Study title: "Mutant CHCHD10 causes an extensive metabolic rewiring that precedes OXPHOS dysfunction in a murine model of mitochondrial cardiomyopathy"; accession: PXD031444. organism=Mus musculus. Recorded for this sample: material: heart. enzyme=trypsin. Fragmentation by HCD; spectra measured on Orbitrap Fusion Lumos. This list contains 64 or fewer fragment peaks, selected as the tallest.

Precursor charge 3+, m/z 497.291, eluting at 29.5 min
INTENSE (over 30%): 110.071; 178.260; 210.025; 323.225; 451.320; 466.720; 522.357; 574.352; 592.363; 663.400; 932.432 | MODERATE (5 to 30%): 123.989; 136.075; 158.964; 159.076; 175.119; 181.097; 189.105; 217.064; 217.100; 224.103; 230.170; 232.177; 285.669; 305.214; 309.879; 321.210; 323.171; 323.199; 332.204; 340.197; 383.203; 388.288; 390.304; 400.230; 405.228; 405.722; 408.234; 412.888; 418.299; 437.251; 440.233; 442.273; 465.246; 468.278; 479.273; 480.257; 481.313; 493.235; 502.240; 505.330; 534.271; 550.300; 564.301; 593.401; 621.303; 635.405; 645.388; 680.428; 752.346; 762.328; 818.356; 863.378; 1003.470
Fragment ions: y1 451.320 | y2 522.357 | y4 680.428 | b1 418.299 | b2 505.330 | b3 592.363 | b4 663.400 | y4-NH3^2 332.204 | y5-H2O^2 405.228 | y5-NH3^2 405.722 | b3-H2O 574.352 | b4-H2O 645.388 | a1 390.304 | a4 635.405 | internal-SA 159.076 | intact tag 305.214
Rank 1: [TMTpro]-LSSAM[Oxidation]SAAK[TMTpro], probability 99%
Modified residues: a TMTpro tag on the N-terminus, oxidation on M5 and a TMTpro tag on K9; Elemental formula: C51[13C]14H114N12[15N]4O20S; Explained intensity: 46%; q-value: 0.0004; Protein's organism: Mus musculus; Measured neutral mass: 1488.851 Da